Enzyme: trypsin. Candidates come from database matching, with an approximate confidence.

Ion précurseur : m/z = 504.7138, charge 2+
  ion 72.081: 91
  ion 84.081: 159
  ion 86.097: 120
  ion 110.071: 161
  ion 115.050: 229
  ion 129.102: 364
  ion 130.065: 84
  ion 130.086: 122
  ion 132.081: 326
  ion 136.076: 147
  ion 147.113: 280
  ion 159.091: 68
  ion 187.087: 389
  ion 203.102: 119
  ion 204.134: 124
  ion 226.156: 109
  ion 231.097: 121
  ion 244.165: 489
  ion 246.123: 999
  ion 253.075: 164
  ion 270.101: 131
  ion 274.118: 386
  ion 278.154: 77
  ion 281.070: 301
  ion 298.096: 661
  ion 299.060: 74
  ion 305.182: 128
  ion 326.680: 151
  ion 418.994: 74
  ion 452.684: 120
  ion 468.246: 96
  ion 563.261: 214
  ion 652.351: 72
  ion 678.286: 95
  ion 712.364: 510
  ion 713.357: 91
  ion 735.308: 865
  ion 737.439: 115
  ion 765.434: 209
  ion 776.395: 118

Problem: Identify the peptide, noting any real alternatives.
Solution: SWGDGC(cam)AQK (near certain)

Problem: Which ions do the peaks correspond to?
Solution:
| m/z | ion |
|---|---|
| 84.081 | immonium K-NH3 |
| 129.102 | y1-H2O |
| 130.086 | y1-NH3 |
| 147.113 | y1 |
| 159.091 | immonium W |
| 246.123 | a2 |
| 274.118 | b2 |
| 452.684 | y8-NH3++ |
| 563.261 | y5 |
| 678.286 | y6 |
| 735.308 | y7 |

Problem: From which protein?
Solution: Serine protease 1 (PRSS1, P07477, Homo sapiens), residues 215 to 223.